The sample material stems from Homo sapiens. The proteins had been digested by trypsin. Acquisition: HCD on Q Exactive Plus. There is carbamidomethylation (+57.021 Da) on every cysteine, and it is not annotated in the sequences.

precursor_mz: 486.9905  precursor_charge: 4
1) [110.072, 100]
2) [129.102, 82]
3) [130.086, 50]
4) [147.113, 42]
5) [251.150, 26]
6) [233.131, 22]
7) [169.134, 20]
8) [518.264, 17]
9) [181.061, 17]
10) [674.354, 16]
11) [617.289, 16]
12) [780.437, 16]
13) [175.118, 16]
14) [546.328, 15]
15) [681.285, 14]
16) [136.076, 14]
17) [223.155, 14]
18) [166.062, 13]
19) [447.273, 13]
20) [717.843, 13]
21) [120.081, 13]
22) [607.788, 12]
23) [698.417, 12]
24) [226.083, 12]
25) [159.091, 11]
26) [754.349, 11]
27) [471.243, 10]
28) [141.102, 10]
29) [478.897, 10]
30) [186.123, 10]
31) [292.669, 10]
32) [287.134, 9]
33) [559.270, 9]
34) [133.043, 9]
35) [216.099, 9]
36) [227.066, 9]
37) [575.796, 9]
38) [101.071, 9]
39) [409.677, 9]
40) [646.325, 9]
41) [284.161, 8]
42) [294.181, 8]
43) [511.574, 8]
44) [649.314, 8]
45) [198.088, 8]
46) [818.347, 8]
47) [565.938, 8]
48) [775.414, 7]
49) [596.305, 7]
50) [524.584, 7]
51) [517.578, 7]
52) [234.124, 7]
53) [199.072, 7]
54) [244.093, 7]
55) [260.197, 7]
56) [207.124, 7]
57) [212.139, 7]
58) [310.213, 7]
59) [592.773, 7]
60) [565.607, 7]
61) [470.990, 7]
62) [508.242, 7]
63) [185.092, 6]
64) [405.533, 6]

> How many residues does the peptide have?
16 residues long.

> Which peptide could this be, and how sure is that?
M(+15.99)IIHHLDECPHSQALK
Chance of being right: 99%

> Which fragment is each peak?
mz,ion
101.071,imm(Q)
110.072,imm(H)
129.102,y1-H2O+
130.086,y1-NH3+
133.043,imm(C(cam))
147.113,y1+
233.131,a2+
260.197,y2+
287.134,internal SQA
310.213,b3-CH4SO+
447.273,b4-CH4SO+
470.990,precursor-CH4SO++++
471.243,precursor-CH4SO++++ M+1
478.897,y12+++
524.584,y13+++
546.328,y5+
592.773,y10++
649.314,y11++
717.843,y12++
780.437,y7+

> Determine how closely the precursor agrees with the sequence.
Calculated m/z: 486.9909; error: -0.9 ppm.

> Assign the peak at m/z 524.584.
Identity of m/z 524.584: y13+++ - the last 13 residues (HHLDECPHSQALK), charge 3+.

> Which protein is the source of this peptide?
Anterior gradient protein 2 homolog (AGR2, O95994), residues 73 to 88.

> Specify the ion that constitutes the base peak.
The peak at m/z 110.072 is assigned to imm(H), which represents the immonium ion of histidine.